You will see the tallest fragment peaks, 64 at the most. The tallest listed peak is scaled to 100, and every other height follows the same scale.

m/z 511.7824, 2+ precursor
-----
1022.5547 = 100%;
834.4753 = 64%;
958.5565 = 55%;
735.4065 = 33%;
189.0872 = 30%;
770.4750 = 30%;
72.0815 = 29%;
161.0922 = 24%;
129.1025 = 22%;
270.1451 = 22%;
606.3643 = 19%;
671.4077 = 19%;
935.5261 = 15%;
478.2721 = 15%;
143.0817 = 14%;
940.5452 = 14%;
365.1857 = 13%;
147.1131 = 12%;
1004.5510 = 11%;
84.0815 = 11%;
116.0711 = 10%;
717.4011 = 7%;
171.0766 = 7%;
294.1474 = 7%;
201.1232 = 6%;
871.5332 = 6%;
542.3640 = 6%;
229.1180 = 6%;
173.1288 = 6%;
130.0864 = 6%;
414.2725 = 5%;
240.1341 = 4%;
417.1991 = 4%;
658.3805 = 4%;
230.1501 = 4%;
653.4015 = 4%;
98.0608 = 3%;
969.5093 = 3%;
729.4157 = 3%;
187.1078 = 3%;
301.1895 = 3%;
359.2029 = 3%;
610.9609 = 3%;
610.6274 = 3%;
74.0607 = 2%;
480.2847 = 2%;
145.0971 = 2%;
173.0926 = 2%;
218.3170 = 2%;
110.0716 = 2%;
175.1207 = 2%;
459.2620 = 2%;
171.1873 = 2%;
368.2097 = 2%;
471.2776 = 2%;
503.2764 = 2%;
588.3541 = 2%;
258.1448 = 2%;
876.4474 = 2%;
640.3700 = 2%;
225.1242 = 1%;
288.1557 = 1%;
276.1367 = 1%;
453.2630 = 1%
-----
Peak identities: 147.1131 y1 +K | 294.1474 y2 +M[+15.9949] | 365.1857 y3 +A | 478.2721 y4 +I | 606.3643 y5 +K | 735.4065 y6 +E | 368.2097 y6^2 | 834.4753 y7 +V | 935.5261 y8 +T | 189.0872 b2 +ST | 288.1557 b3 +V | 417.1991 b4 +E | 658.3805 b6 +KI | 729.4157 b7 +A | 876.4474 b8 +M[+15.9949] | 129.1025 y1-H2O | 130.0864 y1-NH3 | 230.1501 y2-CH4SO | 276.1367 y2-H2O | 301.1895 y3-CH4SO | 414.2725 y4-CH4SO | 542.3640 y5-CH4SO | 671.4077 y6-CH4SO | 717.4011 y6-H2O | 359.2029 y6-H2O^2 | 770.4750 y7-CH4SO | 459.2620 y8-H2O^2 | 171.0766 b2-H2O | 270.1451 b3-H2O | 640.3700 b6-H2O | 161.0922 a2 | 1022.5547 precursor | 173.1288 int. TV-CO | 201.1232 int. TV | 229.1180 int. VE | 240.1341 int. EK-H2O | 258.1448 int. EK | 72.0815 imm V | 74.0607 imm T | 84.0815 imm K-NH3
Leading candidate: STVEKIAM[+15.9949]K 99%
Formula: C43H79N11O15S; Calculated mass: 1021.5478 Da; Mass error: +2.4 ppm; Intensity explained: 78%; Backbone bonds with an ion: 8 of 8; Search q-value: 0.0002; Protein: SEC14-like protein 1 (SEC14L1, Q92503); Residues: 142-150; Precursor neutral mass: 1021.550 Da; Order taken from the database: none

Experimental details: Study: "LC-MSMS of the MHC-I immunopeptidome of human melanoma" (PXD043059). Biological source: Homo sapiens. Conditions of this sample: extract: MHC class I immunoprecipitated peptides. The peptides were measured without protease digestion. The instrument in this experiment was orbitrap.